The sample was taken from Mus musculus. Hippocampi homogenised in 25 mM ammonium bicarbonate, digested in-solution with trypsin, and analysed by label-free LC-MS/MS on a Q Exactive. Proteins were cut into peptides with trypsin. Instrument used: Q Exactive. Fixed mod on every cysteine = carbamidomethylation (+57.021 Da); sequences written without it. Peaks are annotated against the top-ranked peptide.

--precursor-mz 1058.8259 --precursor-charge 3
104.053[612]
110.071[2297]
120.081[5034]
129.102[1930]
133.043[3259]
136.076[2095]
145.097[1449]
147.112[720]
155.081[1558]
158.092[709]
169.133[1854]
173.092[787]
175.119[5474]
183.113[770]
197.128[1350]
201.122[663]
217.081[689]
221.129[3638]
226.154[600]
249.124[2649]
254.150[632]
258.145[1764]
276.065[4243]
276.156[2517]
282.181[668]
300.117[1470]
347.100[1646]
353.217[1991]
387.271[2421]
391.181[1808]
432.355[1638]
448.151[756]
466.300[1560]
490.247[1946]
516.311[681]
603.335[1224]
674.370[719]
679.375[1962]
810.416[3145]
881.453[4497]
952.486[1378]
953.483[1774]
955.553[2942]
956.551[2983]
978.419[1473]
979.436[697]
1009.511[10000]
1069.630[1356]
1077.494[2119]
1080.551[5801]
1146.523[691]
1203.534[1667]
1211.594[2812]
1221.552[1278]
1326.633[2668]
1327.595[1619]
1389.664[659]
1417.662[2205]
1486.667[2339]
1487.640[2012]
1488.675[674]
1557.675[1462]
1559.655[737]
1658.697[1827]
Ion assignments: 175.119 is y1 +R, 387.271 is y3 +LV, 516.311 is y4 +E, 679.375 is y5 +Y, 810.416 is y6 +M, 881.453 is y7 +A, 952.486 is y8 +A, 1009.511 is y9 +G, 1080.551 is y10 +A, 1211.594 is y11 +M, 1326.633 is y12 +D, 1486.667 is y13 +C, 1557.675 is y14 +A, 217.081 is b2 +ES, 978.419 is b9, 1077.494 is b10 +V, 1221.552 is b12 +SG, 1417.662 is b14 +PV, 158.092 is y1-NH3, 300.117 is b3-H2O, 1146.523 is b11-H2O, 1203.534 is b12-H2O, 145.097 is TA-CO internal, 155.081 is GP internal, 169.133 is PV-CO internal, 173.092 is TA internal, 183.113 is VT-H2O internal, 197.128 is PV internal, 201.122 is VT internal, 221.129 is TF-CO internal, 249.124 is TF internal, 254.150 is GPV internal, 276.065 is CD internal, 347.100 is ACD internal, 353.217 is GPVV internal, 448.151 is TACD internal, 104.053 is immonium M, 110.071 is immonium H, 120.081 is immonium F, 133.043 is immonium C(cam), 136.076 is immonium Y
Proposed sequence: ESTFGYVHGVSGPVVTACDMAGAAMYELVR
Confidence in the match: almost certain, 99%
Modifications: only the fixed ones | Calculated mass: 3173.4620 Da | Cleavages seen: 18 of 29 | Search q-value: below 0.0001 | Taxon: Mus musculus | Neutral mass: 3173.456 Da